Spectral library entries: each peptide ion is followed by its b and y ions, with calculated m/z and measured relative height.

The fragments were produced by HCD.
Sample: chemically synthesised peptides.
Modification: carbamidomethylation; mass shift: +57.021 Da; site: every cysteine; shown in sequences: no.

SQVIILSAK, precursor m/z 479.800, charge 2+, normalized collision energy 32
[147.113,0.07] y1
[216.098,1.00] b2
[218.150,0.07] y2
[305.182,0.29] y3
[315.166,0.19] b3
[418.266,0.28] y4
[428.250,0.03] b4
[531.350,0.32] y5
[644.434,0.58] y6
[743.503,0.77] y7

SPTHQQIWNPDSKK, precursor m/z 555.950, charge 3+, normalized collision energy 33
[147.113,0.42] y1
[185.092,0.12] b2
[275.208,0.09] y2
[287.663,0.16] y5++
[340.162,0.23] b6++
[362.240,0.18] y3
[396.704,0.10] b7++
[423.199,0.06] b4
[437.725,0.07] y7++
[477.267,0.09] y4
[489.743,0.15] b8++
[551.257,0.14] b5
[574.320,1.00] y5
[679.316,0.54] b6
[688.362,0.59] y6
[690.855,0.08] y11++
[741.378,0.07] y12++
[792.400,0.56] b7
[874.442,0.38] y7
[978.479,0.06] b8
[1092.522,0.06] b9

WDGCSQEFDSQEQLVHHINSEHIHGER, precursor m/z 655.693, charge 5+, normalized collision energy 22
[302.114,0.12] b2
[374.696,0.03] y6++
[489.240,0.02] y12+++
[519.166,0.05] b4
[522.262,0.04] y13+++
[559.957,0.08] y14+++
[602.643,0.13] y15+++
[645.658,0.49] y16+++
[664.826,0.03] y11++
[688.344,0.17] y17+++
[717.354,0.58] y18+++
[733.356,0.03] y12++
[734.256,0.04] b6
[755.697,1.00] y19+++
[804.719,0.73] y20+++
[847.734,0.39] y21+++
[863.299,0.27] b7
[890.420,0.05] y22+++
[919.431,0.14] y23+++

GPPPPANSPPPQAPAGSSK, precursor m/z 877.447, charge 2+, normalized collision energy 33
[147.113,0.06] y1
[155.081,1.00] b2
[234.145,0.09] y2
[252.134,0.49] b3
[321.177,0.06] y3
[349.187,0.24] b4
[378.198,0.12] y4
[449.235,0.04] y5
[517.277,0.08] b6
[546.288,0.66] y6
[617.325,0.18] y7
[703.357,0.07] y15++
[718.352,0.13] b8
[751.884,0.50] y16++
[800.410,0.50] y17++
[842.437,0.16] y9
[939.489,0.31] y10
[1036.542,0.79] y11
[1123.574,0.18] y12
[1237.617,0.07] y13
[1405.707,0.23] y15
[1502.760,0.40] y16
[1599.812,0.20] y17

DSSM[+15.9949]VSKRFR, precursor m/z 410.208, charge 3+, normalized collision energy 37
[175.119,1.00] y1
[203.066,0.17] b2
[322.187,0.15] y2
[347.211,0.57] y5++
[396.746,0.57] y6++
[470.263,0.13] y7++
[513.779,0.29] y8++

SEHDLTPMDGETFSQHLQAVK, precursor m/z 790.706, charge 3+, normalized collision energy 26
[147.113,0.56] y1
[246.181,0.13] y2
[354.141,0.17] b3
[469.168,0.39] b4
[582.252,0.46] b5
[672.849,0.20] y12++
[683.299,0.56] b6
[695.420,0.17] y6
[844.409,1.00] y15++
[894.933,0.61] y16++
[910.510,0.19] y8
[951.475,0.42] y17++
[1008.988,0.17] y18++
[1027.450,0.18] b18++
[1057.579,0.21] y9
[1112.502,0.20] b20++

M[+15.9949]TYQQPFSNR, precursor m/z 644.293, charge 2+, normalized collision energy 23
[175.119,0.03] y1
[249.090,0.29] b2
[289.162,0.05] y2
[310.661,0.01] y5++
[374.690,0.01] y6++
[376.194,0.12] y3
[412.154,0.15] b3
[438.720,0.01] y7++
[520.251,0.06] y8++
[523.262,0.03] y4
[540.212,0.16] b4
[570.775,0.01] y9++
[620.315,1.00] y5
[668.271,0.30] b5
[748.374,0.32] y6
[765.324,0.01] b6
[876.432,0.27] y7
[912.392,0.03] b7
[999.424,0.01] b8
[1039.496,0.22] y8
[1113.467,0.01] b9
[1140.543,0.03] y9

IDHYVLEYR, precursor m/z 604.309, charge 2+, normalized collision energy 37
[175.119,0.26] y1
[229.118,0.03] b2
[338.182,0.85] y2
[366.177,0.48] b3
[467.225,0.11] y3
[490.253,0.20] y7++
[529.241,0.09] b4
[547.767,0.05] y8++
[580.309,0.38] y4
[628.309,0.07] b5
[679.377,0.88] y5
[741.393,0.01] b6
[842.441,1.00] y6
[870.436,0.01] b7
[979.500,0.11] y7
[1094.526,0.05] y8

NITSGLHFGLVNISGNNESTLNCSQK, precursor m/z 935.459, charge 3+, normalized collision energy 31
[228.134,0.50] b2
[362.203,0.15] y3
[522.234,0.46] y4
[636.277,0.68] y5
[749.361,0.16] y6
[812.926,0.18] b16++
[850.409,0.24] y7
[937.441,1.00] y8
[1040.552,0.23] b10
[1066.483,0.29] y9
[1139.621,0.61] b11
[1253.664,0.29] b12
[1351.591,0.47] y12
[1438.623,0.50] y13

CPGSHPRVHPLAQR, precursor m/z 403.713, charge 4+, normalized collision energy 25
[175.119,0.06] y1
[292.679,1.00] y5++
[303.178,0.04] y2
[343.500,0.05] b9+++
[358.549,0.04] y9+++
[374.215,0.48] y3
[396.682,0.03] b7++
[433.246,0.03] y11+++
[452.253,0.50] y12+++
[484.604,1.00] y13+++
[487.299,0.22] y4
[514.746,0.31] b9++
[537.320,0.17] y9++
[539.203,0.03] b5
[584.352,0.19] y5
[649.365,0.05] y11++
[677.876,0.12] y12++
[891.425,0.04] b8

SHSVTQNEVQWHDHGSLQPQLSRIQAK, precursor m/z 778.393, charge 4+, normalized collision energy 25
[147.113,0.07] y1
[218.150,0.03] y2
[225.098,1.00] b2
[312.130,0.20] b3
[411.199,0.15] b4
[512.246,0.06] b5
[520.814,0.38] y9++
[605.659,0.07] y16+++
[640.305,0.06] b6
[667.685,0.06] y17+++
[690.984,0.17] b18+++
[702.426,0.08] y6
[713.412,0.07] y13++
[723.335,0.05] b19+++
[743.394,0.06] y19+++
[781.942,0.23] y14++
[815.510,0.10] y7
[824.423,0.16] y21+++
[839.455,0.10] y15++
[843.374,0.04] b14++
[867.109,0.12] y22+++
[900.792,0.50] y23+++
[907.985,0.13] y16++
[915.401,0.05] b16++
[933.814,0.31] y24+++
[962.825,0.88] y25+++
[965.141,0.05] b25+++
[982.459,0.05] b9
[988.820,0.05] b26+++
[1001.024,0.07] y17++
[1035.972,0.24] b18++
[1040.621,0.34] y9
[1065.054,0.06] y18++
[1110.517,0.05] b10
[1114.588,0.05] y19++
[1236.130,0.04] y21++

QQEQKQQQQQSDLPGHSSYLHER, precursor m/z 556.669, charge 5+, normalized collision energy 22
[175.119,0.02] y1
[221.114,0.02] y3++
[257.124,0.10] b2
[304.162,0.02] y2
[321.664,0.02] b5++
[343.502,0.02] y8+++
[385.693,0.04] b6++
[386.167,0.03] b3
[394.860,0.48] y10+++
[432.555,0.65] y11+++
[441.220,0.15] y3
[446.220,0.03] y7++
[449.723,0.07] b7++
[470.897,0.03] y12+++
[499.908,0.17] y13+++
[513.752,0.09] b8++
[514.749,0.07] y8++
[542.594,0.17] y14+++
[543.260,0.27] y9++
[577.781,0.07] b9++
[585.280,0.17] y15+++
[591.786,1.00] y10++
[627.966,0.08] y16+++
[641.810,0.04] b10++
[642.321,0.05] b5
[648.328,0.08] y11++
[659.312,0.02] b17+++
[670.652,0.03] y17+++
[685.326,0.03] b11++
[705.842,0.12] y12++
[713.339,0.02] y18+++
[742.840,0.30] b12++
[749.358,0.18] y13++
[799.382,0.04] b13++
[813.387,0.04] y14++